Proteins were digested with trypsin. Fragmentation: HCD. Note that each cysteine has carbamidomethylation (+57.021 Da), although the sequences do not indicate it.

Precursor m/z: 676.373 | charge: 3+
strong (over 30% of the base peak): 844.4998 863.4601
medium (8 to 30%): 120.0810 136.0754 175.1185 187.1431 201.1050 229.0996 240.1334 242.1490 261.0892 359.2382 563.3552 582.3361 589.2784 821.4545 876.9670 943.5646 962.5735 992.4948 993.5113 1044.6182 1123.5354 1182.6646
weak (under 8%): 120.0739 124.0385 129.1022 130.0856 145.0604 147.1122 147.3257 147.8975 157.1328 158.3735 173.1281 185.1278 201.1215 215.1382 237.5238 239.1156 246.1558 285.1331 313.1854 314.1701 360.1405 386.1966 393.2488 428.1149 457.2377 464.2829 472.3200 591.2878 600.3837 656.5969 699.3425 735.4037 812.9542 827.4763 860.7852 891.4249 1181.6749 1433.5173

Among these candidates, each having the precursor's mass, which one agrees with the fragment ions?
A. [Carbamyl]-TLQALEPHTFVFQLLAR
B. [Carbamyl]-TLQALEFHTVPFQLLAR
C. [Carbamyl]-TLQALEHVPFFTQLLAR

It's B: [Carbamyl]-TLQALEFHTVPFQLLAR.

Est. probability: 99%
Fragment assignments:
844.4998 → y7
1044.6182 → y9
240.1334 → b2-H2O
120.0810 → Imm-F
943.5646 → y8
876.9670 → y15-NH3^2
821.4545 → y14^2
242.1490 → int LQ
582.3361 → y10-H2O^2
175.1185 → y1
359.2382 → y3
457.2377 → b4
600.3837 → y5
812.9542 → y14-NH3^2
313.1854 → int LQA
472.3200 → y4
185.1278 → int AL
1181.6749 → y10
285.1331 → int FH
386.1966 → b3
827.4763 → y7-NH3
145.0604 → b1
314.1701 → int ALE
157.1328 → int AL-CO
246.1558 → y2
173.1281 → int TV-CO
201.1215 → int TV